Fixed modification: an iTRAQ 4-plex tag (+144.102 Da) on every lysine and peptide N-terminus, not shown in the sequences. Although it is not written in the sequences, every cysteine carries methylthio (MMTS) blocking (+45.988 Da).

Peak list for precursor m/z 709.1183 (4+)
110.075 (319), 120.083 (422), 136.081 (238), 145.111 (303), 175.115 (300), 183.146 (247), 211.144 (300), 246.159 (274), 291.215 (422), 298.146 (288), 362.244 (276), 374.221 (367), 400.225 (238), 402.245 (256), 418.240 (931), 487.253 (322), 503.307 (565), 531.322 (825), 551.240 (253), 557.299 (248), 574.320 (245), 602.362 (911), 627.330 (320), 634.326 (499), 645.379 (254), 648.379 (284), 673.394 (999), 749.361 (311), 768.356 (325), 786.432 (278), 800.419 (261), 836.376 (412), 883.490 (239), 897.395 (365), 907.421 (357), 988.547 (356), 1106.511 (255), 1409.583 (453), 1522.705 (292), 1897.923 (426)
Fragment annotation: {"673.39": "b6", "418.24": "b3", "602.36": "b5", "531.32": "b4", "634.33": "y5", "836.38": "y7", "907.42": "y8", "988.55": "b9", "627.33": "internal-PIISTD", "749.36": "y6", "175.12": "y1", "211.14": "internal-IP", "1522.71": "y14", "246.16": "b1", "402.25": "y3", "1106.51": "y10", "400.23": "b3-H2O"}
Best candidate: TTAIAALSDIPIISTDAQASDMTLNR
Probability correct: 90%
Modifications: only the fixed ones
Calculated mass: 2832.4661 Da
Matched intensity: 51%
Bond coverage: 14 of 25
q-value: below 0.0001
Protein match: GTP-binding protein (DN052_09235, A0A2W1K209)
Taxon: Acidithiobacillus ferrooxidans
Residues whose order the peaks leave open: T2-A3, L7-D9, I10-I12, I13-D16, A17-Q18, M22-T23, L24-N25

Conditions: The sample is from Acidithiobacillus ferrooxidans ATCC 53993. The sample: strain: ATCC 53993; material: cells; itraq mix: control (114), adapted to 100 mM CdSO4 (115), 60 min shock in 75 mM CdSO4 (116). Protease: trypsin. Run on TripleTOF 5600.